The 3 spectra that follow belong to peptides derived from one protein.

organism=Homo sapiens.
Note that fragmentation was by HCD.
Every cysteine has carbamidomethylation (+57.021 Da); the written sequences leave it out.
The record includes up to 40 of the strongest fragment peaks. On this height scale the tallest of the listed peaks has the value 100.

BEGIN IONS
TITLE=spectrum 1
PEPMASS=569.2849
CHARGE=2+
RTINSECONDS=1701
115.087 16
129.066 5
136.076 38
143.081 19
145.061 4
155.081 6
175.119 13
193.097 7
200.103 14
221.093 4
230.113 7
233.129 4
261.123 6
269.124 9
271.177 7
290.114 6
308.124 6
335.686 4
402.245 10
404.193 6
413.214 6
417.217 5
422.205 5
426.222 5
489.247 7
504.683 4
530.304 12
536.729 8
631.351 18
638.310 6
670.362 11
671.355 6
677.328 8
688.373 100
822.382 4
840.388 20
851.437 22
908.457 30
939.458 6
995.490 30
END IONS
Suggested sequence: AASGYGTQNIR
Reliability: very strong, 99%
Other contenders: none
Annotation: y1 (175.119), y3 (402.245), y4 (530.304), y5 (631.351), y6 (688.373), y7 (851.437), y7++ (426.222), y8 (908.457), y9 (995.490), b2 (143.081), b3 (230.113), y2-NH3 (271.177), y6-H2O (670.362), y6-H2O++ (335.686), y7-H2O++ (417.217), y9-H2O++ (489.247), b4-H2O (269.124), a2 (115.087), SG internal (145.061), GY-CO internal (193.097), GY internal (221.093), SGY-H2O internal (290.114), SGY internal (308.124), imm. Y (136.076)

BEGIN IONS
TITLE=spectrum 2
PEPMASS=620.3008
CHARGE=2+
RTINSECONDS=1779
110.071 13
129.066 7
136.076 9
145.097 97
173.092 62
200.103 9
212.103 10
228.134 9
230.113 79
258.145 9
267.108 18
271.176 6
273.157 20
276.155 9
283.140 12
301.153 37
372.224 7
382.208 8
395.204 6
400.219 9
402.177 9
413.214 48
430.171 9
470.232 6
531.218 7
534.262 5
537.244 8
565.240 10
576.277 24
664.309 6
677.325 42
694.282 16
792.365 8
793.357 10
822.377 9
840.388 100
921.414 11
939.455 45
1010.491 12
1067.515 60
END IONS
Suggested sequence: TAGAVYTYHEK
Reliability: strong, 90%
Other contenders: none
Annotation: y2 (276.155), y3 (413.214), y4 (576.277), y5 (677.325), y6 (840.388), y7 (939.455), y7++ (470.232), y8 (1010.491), y9 (1067.515), y9++ (534.262), b2 (173.092), b3 (230.113), b4 (301.153), b5 (400.219), y2-H2O (258.145), y3-H2O (395.204), y6-H2O (822.377), b3-H2O (212.103), b4-H2O (283.140), b5-H2O (382.208), a2 (145.097), a4 (273.157), a5 (372.224), AG internal (129.066), AGA internal (200.103), GAV internal (228.134), HE internal (267.108), TYH internal (402.177), YHE internal (430.171), TYHE internal (531.218), YTYH internal (565.240), imm. H (110.071), imm. Y (136.076)

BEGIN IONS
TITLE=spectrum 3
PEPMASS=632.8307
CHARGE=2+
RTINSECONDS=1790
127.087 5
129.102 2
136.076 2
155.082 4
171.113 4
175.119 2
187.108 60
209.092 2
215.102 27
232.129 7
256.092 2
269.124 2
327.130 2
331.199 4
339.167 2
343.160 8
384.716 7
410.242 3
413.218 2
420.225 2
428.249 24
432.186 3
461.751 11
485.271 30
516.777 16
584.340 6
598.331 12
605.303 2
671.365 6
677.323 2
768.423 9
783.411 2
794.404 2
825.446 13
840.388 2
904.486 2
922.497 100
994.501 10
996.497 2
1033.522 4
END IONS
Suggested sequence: DVQPGPSVGPPSK
Reliability: very strong, 99%
Other contenders: none
Annotation: y3 (331.199), y4 (428.249), y5 (485.271), y6 (584.340), y7 (671.365), y8 (768.423), y8++ (384.716), y9 (825.446), y10 (922.497), y10++ (461.751), b2 (215.102), b3 (343.160), y1-H2O (129.102), y4-H2O (410.242), y10-H2O (904.486), y11-NH3 (1033.522), y11-H2O++ (516.777), a2 (187.108), PG-CO internal (127.087), PG internal (155.082), PGPS internal (339.167)

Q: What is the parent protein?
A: Nitric oxide synthase-interacting protein (NOSIP, Q9Y314).

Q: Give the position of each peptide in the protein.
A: TAGAVYTYHEK (9-19), AASGYGTQNIR (24-34), DVQPGPSVGPPSK (141-153).

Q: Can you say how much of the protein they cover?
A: Sequence coverage: 35/301 residues, 12%.